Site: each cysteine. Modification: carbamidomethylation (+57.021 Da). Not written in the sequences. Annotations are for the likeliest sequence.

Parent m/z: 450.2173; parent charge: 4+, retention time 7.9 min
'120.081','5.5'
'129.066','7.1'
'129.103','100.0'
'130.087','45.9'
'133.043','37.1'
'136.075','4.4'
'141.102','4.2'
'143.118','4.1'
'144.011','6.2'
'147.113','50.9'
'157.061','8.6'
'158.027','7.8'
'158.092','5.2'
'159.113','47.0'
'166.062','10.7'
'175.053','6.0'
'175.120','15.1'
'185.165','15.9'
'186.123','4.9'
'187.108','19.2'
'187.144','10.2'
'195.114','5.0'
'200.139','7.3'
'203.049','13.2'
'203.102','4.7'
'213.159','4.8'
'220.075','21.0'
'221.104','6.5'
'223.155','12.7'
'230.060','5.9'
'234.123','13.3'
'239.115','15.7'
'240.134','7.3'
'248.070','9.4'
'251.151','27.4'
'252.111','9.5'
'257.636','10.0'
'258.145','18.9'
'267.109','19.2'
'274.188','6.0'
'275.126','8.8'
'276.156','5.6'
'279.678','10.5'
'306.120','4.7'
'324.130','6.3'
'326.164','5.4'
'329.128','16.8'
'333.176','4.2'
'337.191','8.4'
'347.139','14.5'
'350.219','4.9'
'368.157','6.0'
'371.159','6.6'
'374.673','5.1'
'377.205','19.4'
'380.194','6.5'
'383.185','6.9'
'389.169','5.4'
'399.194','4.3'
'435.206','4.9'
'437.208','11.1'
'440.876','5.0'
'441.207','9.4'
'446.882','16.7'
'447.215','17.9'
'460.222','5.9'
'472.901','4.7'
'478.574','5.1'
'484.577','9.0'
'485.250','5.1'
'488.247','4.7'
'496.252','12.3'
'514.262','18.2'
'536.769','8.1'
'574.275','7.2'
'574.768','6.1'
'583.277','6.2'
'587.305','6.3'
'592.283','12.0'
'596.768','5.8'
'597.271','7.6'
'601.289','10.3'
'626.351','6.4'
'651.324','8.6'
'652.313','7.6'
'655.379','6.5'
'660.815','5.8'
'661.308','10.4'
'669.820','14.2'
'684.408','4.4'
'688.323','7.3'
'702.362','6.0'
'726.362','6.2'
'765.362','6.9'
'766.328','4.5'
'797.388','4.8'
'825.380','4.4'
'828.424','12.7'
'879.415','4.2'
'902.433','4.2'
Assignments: y1 +K at 147.11 | y2 +E at 276.16 | y3 +T at 377.21 | y4 +H at 514.26 | y4++ at 257.64 | y5 +H at 651.32 | y5++ at 326.16 | y6 +N at 765.36 | y6++ at 383.19 | y7 +H at 902.43 | y9++ +GL at 536.77 | y10++ +E at 601.29 | y11++ +H at 669.82 | y11+++ at 446.88 | y12++ +L at 726.36 | y12+++ at 484.58 | b2 +CS at 248.07 | b3 +V at 347.14 | b4 +L at 460.22 | b10++ at 574.28 | y1-H2O at 129.10 | y1-NH3 at 130.09 | y2-H2O at 258.15 | y4-H2O at 496.25 | y6-NH3++ at 374.67 | y10-H2O++ at 592.28 | y11-H2O++ at 660.82 | y11-NH3++ at 661.31 | b2-H2O at 230.06 | b3-H2O at 329.13 | a1 at 133.04 | a2 at 220.08 | HEG-H2O internal at 306.12 | HEG internal at 324.13 | VLH internal at 350.22 | HTE internal at 368.16 | LHE internal at 380.19 | HNH internal at 389.17 | y11+++ iso1 at 447.22
Suggested sequence: CSVLHEGLHNHHTEK
Confidence: 0.99
Mods: only the fixed ones
Formula: C75H116N26O24S
Precursor mass error: +1.4 ppm
Intensity explained: 52%
Observed mass: 1796.840 Da
Specificity: one end was not made by the enzyme

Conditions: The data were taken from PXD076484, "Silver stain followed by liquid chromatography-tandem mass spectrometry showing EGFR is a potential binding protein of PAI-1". The biological source of the sample is Homo sapiens. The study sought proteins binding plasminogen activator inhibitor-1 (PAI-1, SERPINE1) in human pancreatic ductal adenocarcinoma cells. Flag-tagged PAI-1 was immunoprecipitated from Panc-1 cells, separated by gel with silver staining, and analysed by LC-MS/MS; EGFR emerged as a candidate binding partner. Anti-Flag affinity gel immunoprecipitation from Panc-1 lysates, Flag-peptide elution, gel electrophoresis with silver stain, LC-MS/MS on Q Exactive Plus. The sample: strain: Panc-1; material: pancreatic ductal adenocarcinoma cells; treatment: pull-down with bait Flag-PAI-1; extract: anti-Flag immunoprecipitate. The enzyme used for digestion was trypsin. The measurements used Q Exactive Plus as the mass spectrometer and HCD for fragmentation.